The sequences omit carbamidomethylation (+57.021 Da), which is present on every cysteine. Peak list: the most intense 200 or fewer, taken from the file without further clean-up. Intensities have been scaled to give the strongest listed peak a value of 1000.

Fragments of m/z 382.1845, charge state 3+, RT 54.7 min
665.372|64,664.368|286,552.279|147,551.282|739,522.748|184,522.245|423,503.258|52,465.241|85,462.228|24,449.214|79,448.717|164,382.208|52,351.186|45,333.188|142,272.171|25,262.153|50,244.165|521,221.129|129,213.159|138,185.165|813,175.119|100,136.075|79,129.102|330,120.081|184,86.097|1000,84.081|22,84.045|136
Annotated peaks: 84.05: immonium E-H2O; 120.08: immonium F; 136.08: immonium Y; 175.12: y(1); 221.13: a(2); 262.15: y(2); 333.19: y(3); 448.72: y(7)++; 462.23: y(4); 522.25: y(8)++; 522.75: y(8)++ M+1
First choice: TFRYDEASR - 99%
Chemical formula: C49H73N15O17 | Precursor mass error: +0.7 ppm | Matched intensity: 27% | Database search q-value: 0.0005 | Protein match: Phosphatidylserine decarboxylase proenzyme (psd, Q88DB9) | Location: 226-234 | Neutral mass: 1143.532 Da | Order taken from the database: R3-D5

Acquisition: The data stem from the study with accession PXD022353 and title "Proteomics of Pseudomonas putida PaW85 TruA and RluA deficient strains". The material is from Pseudomonas putida KT2440. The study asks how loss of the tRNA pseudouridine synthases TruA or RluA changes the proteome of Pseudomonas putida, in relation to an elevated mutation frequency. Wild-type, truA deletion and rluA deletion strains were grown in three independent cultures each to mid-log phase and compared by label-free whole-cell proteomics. Conditions of this sample: strain: PaW85 (KT2440 isogenic); material: whole cells; genotype: truA deletion; medium: M9 glucose + casamino acids; time: mid-log phase. Proteolysis: trypsin. Instrument used: LTQ Orbitrap XL.